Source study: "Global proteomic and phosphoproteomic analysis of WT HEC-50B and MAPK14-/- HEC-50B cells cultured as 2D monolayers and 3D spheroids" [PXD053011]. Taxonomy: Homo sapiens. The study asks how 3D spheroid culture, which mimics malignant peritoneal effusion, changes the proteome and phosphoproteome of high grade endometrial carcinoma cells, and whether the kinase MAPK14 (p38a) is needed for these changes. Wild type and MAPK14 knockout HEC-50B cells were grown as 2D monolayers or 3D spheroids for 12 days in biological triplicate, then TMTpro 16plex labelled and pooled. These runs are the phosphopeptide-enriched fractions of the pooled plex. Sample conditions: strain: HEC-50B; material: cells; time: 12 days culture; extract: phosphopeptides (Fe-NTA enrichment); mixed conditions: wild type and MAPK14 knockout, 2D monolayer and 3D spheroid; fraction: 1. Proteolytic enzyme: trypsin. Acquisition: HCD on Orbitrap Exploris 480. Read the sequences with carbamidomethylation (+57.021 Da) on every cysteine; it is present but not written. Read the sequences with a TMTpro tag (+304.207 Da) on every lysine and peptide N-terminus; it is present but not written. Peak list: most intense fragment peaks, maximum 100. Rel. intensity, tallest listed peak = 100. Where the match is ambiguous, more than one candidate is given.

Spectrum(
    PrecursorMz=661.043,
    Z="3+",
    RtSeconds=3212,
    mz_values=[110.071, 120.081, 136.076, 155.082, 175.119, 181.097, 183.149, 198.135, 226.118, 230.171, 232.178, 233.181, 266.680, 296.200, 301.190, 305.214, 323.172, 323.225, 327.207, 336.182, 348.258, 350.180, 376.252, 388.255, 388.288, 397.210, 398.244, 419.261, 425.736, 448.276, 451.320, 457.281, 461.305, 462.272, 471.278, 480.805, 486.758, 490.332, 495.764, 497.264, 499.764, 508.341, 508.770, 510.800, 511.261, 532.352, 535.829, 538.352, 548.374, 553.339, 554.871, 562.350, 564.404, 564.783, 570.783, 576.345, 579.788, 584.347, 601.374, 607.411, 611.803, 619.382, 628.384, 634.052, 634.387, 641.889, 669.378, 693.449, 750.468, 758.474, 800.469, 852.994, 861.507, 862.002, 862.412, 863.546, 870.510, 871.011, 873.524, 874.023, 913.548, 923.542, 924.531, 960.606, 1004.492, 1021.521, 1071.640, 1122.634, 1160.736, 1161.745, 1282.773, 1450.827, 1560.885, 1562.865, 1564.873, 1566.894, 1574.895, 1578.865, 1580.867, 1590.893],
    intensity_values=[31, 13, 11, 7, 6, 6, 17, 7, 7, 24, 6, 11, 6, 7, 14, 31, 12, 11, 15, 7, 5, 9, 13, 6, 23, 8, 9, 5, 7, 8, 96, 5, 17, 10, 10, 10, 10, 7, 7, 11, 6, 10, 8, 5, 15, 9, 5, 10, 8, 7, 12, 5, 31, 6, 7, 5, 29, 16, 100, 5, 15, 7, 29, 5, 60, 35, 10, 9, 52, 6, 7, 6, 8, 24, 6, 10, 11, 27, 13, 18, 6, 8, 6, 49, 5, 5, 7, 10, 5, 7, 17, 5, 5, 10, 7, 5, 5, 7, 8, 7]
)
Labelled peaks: y1 = 451.32; y2 = 564.40; y3 = 693.45; y4 = 750.47; y5 = 863.55; y6 = 960.61; y6^2 = 480.81; y9 = 1282.77; y9^2 = 641.89; b1 = 376.25; b2 = 532.35; b2^2 = 266.68; b3^2 = 350.18; b6 = 1021.52; b6^2 = 511.26; y7-NH3 = 1071.64; y7-H2O^2 = 535.83; b3-H3PO4 = 601.37; b3-H3PO4^2 = 301.19; b5-H3PO4^2 = 398.24; b6-H3PO4 = 923.54; b6-NH3 = 1004.49; b6-H3PO4^2 = 462.27; b7-H3PO4^2 = 510.80; a1 = 348.26; p-H3PO4^3 = 628.38; PQ internal = 226.12; PPQ internal = 323.17; PLGE internal = 397.21; whole tag = 305.21
Hits:
* ARS(+79.97)PPQPLGELK	99%
PTMs: phosphorylation on S3 | Calculated monoisotopic mass: 1980.1055 Da | Cleavages seen: 9 of 11 | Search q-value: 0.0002 | Protein match: Uncharacterized protein MISP3 (MISP3, Q96FF7) | Protein positions: 89-100 | Protein's organism: Homo sapiens | Neutral mass: 1980.107 Da | Order not shown by the fragments: P4-Q6